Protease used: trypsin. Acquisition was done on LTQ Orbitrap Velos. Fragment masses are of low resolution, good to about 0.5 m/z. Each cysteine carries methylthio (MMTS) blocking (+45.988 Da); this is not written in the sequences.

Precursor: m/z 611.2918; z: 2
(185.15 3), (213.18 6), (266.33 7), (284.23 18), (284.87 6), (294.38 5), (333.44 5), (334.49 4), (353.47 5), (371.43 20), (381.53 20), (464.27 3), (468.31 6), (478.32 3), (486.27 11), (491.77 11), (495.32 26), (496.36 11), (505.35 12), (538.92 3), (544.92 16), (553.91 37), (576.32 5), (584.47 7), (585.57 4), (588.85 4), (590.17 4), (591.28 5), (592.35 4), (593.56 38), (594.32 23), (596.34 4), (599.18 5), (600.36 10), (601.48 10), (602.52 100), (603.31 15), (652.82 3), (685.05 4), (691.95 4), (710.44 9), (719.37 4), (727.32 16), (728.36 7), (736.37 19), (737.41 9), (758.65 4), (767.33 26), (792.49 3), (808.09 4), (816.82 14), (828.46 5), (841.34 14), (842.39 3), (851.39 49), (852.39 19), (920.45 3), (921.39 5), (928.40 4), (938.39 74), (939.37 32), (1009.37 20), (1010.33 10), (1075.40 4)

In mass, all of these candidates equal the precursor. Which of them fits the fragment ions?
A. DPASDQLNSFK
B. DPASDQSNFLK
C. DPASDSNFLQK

A, sequence DPASDQLNSFK. Matched b and y ions by option: 17 for A, 11 for B and 11 for C.

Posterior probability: 99%
Labelled peaks:
- 185.15: a2
- 213.18: b2
- 284.23: b3
- 468.31: b5-H2O
- 478.32: y4-NH3
- 486.27: b5
- 495.32: y4
- 496.36: y4 isotope
- 505.35: y9²⁺
- 544.92: y10-H2O²⁺
- 553.91: y10²⁺
- 591.28: y5-NH3
- 596.34: b6-H2O
- 602.52: precursor-H2O²⁺
- 710.44: b7-NH3
- 719.37: y6-NH3
- 727.32: b7
- 728.36: b7 isotope
- 736.37: y6
- 737.41: y6 isotope
- 841.34: b8
- 842.39: b8 isotope
- 851.39: y7
- 852.39: y7 isotope
- 920.45: y8-H2O
- 921.39: y8-NH3
- 928.40: b9
- 938.39: y8
- 939.37: y8 isotope
- 1009.37: y9
- 1010.33: y9 isotope
- 1075.40: b10